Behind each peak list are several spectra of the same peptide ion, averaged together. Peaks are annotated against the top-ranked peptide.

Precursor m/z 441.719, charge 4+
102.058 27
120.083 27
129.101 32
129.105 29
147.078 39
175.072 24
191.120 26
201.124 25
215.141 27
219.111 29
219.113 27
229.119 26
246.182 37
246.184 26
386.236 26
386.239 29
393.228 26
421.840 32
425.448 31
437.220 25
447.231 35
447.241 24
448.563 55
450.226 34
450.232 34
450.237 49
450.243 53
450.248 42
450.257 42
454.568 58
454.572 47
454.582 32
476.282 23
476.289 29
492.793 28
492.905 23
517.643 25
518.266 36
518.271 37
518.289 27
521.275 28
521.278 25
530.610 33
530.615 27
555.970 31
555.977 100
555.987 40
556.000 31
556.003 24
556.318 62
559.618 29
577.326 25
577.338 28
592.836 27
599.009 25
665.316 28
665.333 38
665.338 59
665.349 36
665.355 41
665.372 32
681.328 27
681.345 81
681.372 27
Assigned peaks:
476.282: y4
577.326: y5
681.345: y12++
454.568: y12+++
530.610: y14+++
559.618: y15+++
175.072: b2
492.905: b14+++
147.078: a2
437.220: precursor-H2O++++
First choice: SSLDPSKYGDHTSTIR
Confidence: highly likely, 90%
Modified residues: none
Chemical formula: C74H118N22O28
Intensity explained: 16%
Cleavages seen: 6 of 15

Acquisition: The sample analysed here came from Zea mays. Fragmentation type: CID.